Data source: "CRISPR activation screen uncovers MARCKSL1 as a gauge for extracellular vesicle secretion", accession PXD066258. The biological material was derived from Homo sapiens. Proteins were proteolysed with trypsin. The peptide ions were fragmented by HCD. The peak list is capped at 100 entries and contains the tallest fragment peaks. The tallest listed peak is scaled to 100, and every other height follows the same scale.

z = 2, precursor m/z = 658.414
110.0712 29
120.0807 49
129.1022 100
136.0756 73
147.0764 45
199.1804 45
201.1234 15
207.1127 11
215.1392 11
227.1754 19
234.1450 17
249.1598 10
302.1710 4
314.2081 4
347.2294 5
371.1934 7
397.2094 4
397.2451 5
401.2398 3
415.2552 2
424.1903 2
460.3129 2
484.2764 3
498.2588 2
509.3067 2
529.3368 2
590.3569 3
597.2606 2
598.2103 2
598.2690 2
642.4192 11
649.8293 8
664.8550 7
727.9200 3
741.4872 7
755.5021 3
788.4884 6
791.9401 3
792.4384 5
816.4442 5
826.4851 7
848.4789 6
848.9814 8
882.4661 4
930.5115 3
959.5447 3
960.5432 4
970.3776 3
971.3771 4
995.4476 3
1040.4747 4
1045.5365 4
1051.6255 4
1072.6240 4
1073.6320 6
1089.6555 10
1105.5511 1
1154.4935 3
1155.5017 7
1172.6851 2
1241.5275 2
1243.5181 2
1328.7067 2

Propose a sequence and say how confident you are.
IISTIVKLVTTQ (95%)

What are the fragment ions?
y1	147.0764
y7	788.4884
y10	1089.6555
b2	227.1754
b3	314.2081
b4	415.2552
b7	755.5021
y10-NH3	1072.6240
b4-H2O	397.2451
a2	199.1804
internal-IST	302.1710
internal-STIV	401.2398

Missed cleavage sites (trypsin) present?
It contains 1, located after K7.

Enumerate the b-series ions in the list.
b2, b3, b4 and b7.

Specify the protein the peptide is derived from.
Putative ATP-dependent RNA helicase DHX57 (DHX57, Q6P158), residues 1375 to 1386.

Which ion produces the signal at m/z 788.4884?
m/z 788.4884 is identified as y7, representing the last 7 residues (VKLVTTQ), charge 1+.